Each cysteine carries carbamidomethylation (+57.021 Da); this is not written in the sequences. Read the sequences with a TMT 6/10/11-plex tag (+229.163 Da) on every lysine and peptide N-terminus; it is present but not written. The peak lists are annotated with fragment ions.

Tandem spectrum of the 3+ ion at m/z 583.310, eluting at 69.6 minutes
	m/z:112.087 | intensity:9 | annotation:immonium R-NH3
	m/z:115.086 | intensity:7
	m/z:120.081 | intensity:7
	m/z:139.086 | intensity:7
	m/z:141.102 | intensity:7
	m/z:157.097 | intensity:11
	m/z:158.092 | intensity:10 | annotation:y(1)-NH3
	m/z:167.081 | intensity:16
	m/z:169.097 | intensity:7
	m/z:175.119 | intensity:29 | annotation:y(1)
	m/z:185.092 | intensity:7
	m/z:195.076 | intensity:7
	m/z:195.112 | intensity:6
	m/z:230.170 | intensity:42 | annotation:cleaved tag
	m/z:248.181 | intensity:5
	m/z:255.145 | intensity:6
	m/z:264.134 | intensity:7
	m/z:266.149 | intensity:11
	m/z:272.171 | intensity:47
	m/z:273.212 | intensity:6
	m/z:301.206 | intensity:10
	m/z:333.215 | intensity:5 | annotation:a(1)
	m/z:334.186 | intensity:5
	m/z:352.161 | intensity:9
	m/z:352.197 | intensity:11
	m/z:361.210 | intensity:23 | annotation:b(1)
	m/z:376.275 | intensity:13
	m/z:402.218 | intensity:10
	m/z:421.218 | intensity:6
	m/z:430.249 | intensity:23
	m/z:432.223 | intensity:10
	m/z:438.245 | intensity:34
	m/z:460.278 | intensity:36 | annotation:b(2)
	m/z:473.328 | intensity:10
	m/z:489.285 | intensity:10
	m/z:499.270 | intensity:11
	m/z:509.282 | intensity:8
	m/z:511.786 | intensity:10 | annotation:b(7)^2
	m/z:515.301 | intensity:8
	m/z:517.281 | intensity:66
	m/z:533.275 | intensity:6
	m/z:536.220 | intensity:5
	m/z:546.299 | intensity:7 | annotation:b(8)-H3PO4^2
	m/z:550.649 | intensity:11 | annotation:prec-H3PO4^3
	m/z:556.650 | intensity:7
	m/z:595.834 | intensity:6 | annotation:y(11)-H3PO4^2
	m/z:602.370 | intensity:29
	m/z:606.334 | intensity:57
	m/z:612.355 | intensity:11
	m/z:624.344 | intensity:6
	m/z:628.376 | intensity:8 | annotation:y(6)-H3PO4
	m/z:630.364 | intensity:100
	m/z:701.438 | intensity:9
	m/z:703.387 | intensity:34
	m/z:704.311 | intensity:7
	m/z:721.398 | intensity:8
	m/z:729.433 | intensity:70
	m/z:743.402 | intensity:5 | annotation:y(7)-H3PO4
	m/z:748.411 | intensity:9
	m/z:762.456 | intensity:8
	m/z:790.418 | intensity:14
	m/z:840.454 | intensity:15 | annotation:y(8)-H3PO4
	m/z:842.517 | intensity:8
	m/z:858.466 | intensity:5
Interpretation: MVPPRPDS(ph)LTGLR
How sure: very likely
Runners-up: MVPPRPDSLT(ph)GLR, long shot
The site of the modification is ambiguous.
Elemental formula: C70[13C]4H128N20[15N]O23PS; Calculated mass: 1746.9055 Da; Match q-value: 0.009; Source protein: Plakophilin-4 (PKP4, Q99569); Position in protein: 375-387; Residues whose order the peaks leave open: P3-D7, S8-L12

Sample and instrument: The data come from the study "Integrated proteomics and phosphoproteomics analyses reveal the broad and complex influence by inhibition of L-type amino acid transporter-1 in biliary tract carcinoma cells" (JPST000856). Source species: Homo sapiens. Sample conditions: strain: HuCCT1; material: biliary tract cancer cells; extract: IMAC phosphopeptide enrichment. Peptides were generated by digestion with trypsin. The peptides were measured on Q Exactive.